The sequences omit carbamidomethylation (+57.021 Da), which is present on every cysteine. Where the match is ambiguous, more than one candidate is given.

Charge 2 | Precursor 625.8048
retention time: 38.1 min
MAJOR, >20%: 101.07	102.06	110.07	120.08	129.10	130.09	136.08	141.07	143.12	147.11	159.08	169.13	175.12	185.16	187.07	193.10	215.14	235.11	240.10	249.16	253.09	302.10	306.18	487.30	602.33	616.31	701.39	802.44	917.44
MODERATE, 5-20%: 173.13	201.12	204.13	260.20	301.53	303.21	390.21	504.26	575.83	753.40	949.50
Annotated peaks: 175.12 [y(1)], 487.30 [y(5)], 602.33 [y(6)], 701.39 [y(7)], 802.44 [y(8)], 949.50 [y(9)], 187.07 [b(2)], 302.10 [b(3)], 159.08 [a(2)], 102.06 [imm(E)], 120.08 [imm(F)]
Candidates:
  GEDFTVDAVAAR 0.99
Molecular formula: C53H83N15O20
Calculated mass: 1249.5939 Da
Mass error: +0.9 ppm
Explained intensity: 32%
Neutral mass: 1249.595 Da

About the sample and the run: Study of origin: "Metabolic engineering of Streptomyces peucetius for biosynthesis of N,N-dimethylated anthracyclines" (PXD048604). The origin of the sample is Streptomyces peucetius subsp. caesius. Cleaved with trypsin. For these measurements the instrument was Q Exactive HF and fragmentation was done by HCD.